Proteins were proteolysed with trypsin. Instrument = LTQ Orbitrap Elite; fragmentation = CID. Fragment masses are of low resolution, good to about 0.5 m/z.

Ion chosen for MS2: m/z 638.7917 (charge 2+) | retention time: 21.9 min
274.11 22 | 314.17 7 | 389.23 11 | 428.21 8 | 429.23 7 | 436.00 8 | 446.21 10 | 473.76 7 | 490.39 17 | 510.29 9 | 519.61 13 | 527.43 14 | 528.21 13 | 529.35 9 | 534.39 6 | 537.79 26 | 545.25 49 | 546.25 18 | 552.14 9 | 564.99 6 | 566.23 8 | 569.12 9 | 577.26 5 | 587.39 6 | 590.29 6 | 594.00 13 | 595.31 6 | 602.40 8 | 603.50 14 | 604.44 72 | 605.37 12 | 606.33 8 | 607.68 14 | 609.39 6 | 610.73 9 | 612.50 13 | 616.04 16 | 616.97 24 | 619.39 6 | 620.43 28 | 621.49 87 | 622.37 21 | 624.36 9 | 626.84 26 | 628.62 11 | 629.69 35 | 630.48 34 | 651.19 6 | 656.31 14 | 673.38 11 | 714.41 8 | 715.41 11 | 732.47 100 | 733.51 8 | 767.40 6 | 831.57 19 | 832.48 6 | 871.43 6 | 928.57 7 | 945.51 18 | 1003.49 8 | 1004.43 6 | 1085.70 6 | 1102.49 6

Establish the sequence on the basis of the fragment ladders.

Charge 2+ and m/z 638.7917 put the neutral mass of the precursor at 1275.569 Da.

Reading from the C-terminal end, the y series starts at water plus a proton (19.018):
y2 274.11: +255.09 = a gap consistent with R + V
y3 389.23: +115.12 = D
y4 490.39: +101.16 = T
y5 604.44: +114.05 = N
y6 732.47: +128.03 = K/Q
y7 831.57: +99.10 = V
y8 945.51: +113.94 = N
Difference between MH+ and the last y ion: 331.07 = a gap, left open

b ladder, starting at 1.007 for a proton, read from the N-terminus:
b 446.21: +445.20 = a gap, left open
b 545.25: +99.04 = V
b 673.38: +128.13 = K/Q
b 1003.49: +330.11 = a gap, left open
b 1102.49: +99.00 = V
From the last b ion up to MH+ less water: 156.08 = R

Partial sequence: (331.07 Da)NV(K/Q)NTDVR.

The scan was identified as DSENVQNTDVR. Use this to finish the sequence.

The gap of 331.07 is DSE, calculated 331.102.
Peptide mass: 1275.569 Da (calculated).

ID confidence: very high
Matched peaks: 732.47 (y6), 604.44 (y5), 545.25 (b5), 629.69 (p-H2O^2), 537.79 (y9^2), 274.11 (y2), 831.57 (y7), 546.25 (b5 isotope), 945.51 (y8), 490.39 (y4), 527.43 (b5-H2O), 656.31 (b6-NH3), 605.37 (y5 isotope), 389.23 (y3), 673.38 (b6), 715.41 (y6-NH3), 446.21 (b4), 1003.49 (b9), 733.51 (y6 isotope), 714.41 (y6-H2O), 428.21 (b4-H2O), 314.17 (b3-H2O), 928.57 (y8-NH3), 587.39 (y5-NH3), 871.43 (b8-NH3), 1004.43 (b9 isotope), 1085.70 (b10-NH3), 1102.49 (b10), 832.48 (y7 isotope)